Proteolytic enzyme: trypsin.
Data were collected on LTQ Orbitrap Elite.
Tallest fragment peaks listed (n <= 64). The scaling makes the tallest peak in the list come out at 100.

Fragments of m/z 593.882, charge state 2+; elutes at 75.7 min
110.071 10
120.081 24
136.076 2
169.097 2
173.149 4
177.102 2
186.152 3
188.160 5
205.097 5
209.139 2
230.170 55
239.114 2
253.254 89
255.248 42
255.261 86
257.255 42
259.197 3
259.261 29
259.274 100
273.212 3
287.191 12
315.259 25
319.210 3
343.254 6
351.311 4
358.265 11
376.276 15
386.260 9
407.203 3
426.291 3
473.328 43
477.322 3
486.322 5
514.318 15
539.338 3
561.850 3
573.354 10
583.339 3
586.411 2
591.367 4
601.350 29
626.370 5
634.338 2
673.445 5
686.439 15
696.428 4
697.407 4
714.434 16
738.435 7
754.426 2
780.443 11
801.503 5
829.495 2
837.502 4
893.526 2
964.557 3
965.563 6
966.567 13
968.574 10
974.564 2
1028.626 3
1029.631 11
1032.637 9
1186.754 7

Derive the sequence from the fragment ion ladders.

Neutral precursor mass: 1185.749 Da, from m/z 593.882 at charge 2+.

y series read C-terminus first; origin at water plus a proton (19.018):
y1 376.276: +357.258 = K(+229.16)
y2 473.328: +97.052 = P
y3 586.411: +113.083 = L/I
y4 673.445: +87.034 = S
y5 801.503: +128.058 = Q
MH+ exceeds the last y ion by 385.25, corresponding to a gap that fits R, or G + V, after taking off the terminal +229.16 (order open)

b ions, from the N-terminus, starting at a proton (1.007):
b1 287.191: +286.184 = G with the terminal +229.16
b2 386.260: +99.069 = V
b3 514.318: +128.058 = Q
b4 601.350: +87.032 = S
b5 714.434: +113.084 = L/I
From the last b ion to the whole peptide (MH+, less water): 454.31 = a gap that fits K(+229.16) + P (order open)

The match is the peptide [TMT6plex]-GVQSLPK[TMT6plex]. Its calculated mass is 1185.749 Da. These steps cannot tell L from I.

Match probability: 99%
Peak identities:
y1 +K[TMT6plex]: 376.276
y2 +P: 473.328
y3 +L: 586.411
y4 +S: 673.445
y5 +Q: 801.503
b1 +[TMT6plex]-G: 287.191
b2 +V: 386.260
b3 +Q: 514.318
b4 +S: 601.350
b5 +L: 714.434
b4-H2O: 583.339
b5-H2O: 696.428
b5-NH3: 697.407
a1: 259.197
a2: 358.265
a3: 486.322
a4: 573.354
a5: 686.439
parent: 1186.754
tag ion: 230.170